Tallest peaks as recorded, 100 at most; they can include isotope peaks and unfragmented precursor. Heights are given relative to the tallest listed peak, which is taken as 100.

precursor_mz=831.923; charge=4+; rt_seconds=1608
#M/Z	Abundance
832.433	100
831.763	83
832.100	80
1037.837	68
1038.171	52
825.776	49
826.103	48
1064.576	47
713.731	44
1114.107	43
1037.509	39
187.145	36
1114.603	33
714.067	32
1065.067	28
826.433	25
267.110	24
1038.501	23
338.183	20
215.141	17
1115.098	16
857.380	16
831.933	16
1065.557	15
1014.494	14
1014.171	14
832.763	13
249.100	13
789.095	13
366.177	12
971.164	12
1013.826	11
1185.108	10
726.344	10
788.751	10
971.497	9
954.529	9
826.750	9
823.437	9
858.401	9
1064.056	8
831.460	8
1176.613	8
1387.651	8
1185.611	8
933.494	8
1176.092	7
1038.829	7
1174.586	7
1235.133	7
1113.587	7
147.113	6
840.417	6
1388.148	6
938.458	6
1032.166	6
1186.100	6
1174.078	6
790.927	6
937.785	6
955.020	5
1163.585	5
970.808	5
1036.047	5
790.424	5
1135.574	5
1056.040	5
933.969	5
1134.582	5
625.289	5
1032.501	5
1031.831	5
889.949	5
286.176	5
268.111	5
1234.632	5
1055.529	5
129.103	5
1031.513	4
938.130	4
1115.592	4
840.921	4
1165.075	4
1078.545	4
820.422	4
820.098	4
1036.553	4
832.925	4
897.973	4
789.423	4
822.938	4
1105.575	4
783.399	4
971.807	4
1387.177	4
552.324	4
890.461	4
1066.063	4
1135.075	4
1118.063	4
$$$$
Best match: TLAEVQSERPLYPVRDIEGNTVMTTADYR
Estimated probability: 99%
Modifications: none; Molecular formula: C143H230N40O49S; Bond coverage: 10 of 28; Source protein: 6-hydroxymethylpterin diphosphokinase MptE-like (DEACI_2056, A0A8S0WI92); Precursor neutral mass: 3323.663 Da; Residues the ladder does not order: T1-L2, Q6-N20, T25-D27, Y28-R29
Ion assignments: y2 +YR at 338.183, y5 +TAD at 625.289, y6 +T at 726.344, y7 +M at 857.380, y24+++ at 937.785, y25+++ +V at 970.808, y26+++ +E at 1013.826, y27+++ +A at 1037.509, b2 +TL at 215.141, b3 +A at 286.176, b20++ at 1134.582, b21++ +T at 1185.108, b22++ +V at 1234.632, b22+++ at 823.437, b8-H2O at 840.417, b21-H2O++ at 1176.092, b21-NH3++ at 1176.613, a2 at 187.145, y27+++ isotope at 1037.837, y27+++ 2nd isotope at 1038.171, y27+++ 3rd isotope at 1038.501, b20++ isotope at 1135.075, b20++ 2nd isotope at 1135.574, b21++ isotope at 1185.611, b22++ isotope at 1235.133

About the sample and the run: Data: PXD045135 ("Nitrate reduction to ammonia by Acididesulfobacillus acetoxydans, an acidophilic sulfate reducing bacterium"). The biological material was derived from Acididesulfobacillus acetoxydans. Conditions of this sample: strain: DSM 29876; material: cells; medium: anoxic basal medium with glycerol and yeast extract; time: mid-exponential phase; treatment: nitrate as electron acceptor (20 mM nitrate). Digested with trypsin. Acquisition: HCD on Orbitrap Exploris 480.